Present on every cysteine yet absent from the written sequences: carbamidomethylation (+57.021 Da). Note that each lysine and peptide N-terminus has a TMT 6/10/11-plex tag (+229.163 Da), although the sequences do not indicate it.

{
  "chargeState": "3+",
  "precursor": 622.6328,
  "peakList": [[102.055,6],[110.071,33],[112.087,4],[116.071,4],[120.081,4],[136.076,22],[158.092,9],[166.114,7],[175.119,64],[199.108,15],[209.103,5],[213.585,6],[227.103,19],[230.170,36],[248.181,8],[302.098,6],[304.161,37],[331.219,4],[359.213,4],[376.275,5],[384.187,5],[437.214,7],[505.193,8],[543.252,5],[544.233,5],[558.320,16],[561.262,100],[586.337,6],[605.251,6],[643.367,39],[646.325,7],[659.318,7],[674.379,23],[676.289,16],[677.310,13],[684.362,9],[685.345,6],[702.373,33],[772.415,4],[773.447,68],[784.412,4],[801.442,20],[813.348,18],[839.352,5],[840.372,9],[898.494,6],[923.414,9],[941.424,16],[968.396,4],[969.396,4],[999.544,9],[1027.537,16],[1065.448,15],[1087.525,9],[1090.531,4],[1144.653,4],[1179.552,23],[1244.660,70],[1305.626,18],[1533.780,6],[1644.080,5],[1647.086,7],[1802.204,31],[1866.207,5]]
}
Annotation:
175.119 y1+
561.262 y5+
676.289 y6+
839.352 y7+
968.396 y8+
1065.448 y9+
558.320 b3+
702.373 b5+
801.442 b6+
898.494 b7+
1027.537 b8+
1305.626 b10+
158.092 y1-NH3+
543.252 y5-H2O+
544.233 y5-NH3+
684.362 b5-H2O+
685.345 b5-NH3+
784.412 b6-NH3+
674.379 a5+
773.447 a6+
999.544 a8+
505.193 internal PEYD
102.055 imm E
112.087 imm R-NH3
136.076 imm Y
230.170 whole tag
969.396 y8+ 13C
Match: RGDGSVPEYDPSSDR, probability 99%
Mods: only the fixed ones; Bonds covered: 8 of 14; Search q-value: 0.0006; Protein match: Membrane-associated guanylate kinase, WW and PDZ domain-containing protein 1 (MAGI1, Q96QZ7); Species: Homo sapiens; Measured neutral mass: 1864.877 Da

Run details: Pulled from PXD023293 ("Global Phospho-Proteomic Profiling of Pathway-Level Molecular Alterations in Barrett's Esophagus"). Organism(s): Homo sapiens. The sample: material: esophageal biopsy; multiplexed: Barrett's esophagus, paired adjacent normal and non-Barrett's control biopsies. Protease: trypsin. Instrument | Q Exactive HF-X. The software merged each recognised isotope cluster into one peak at charge 1.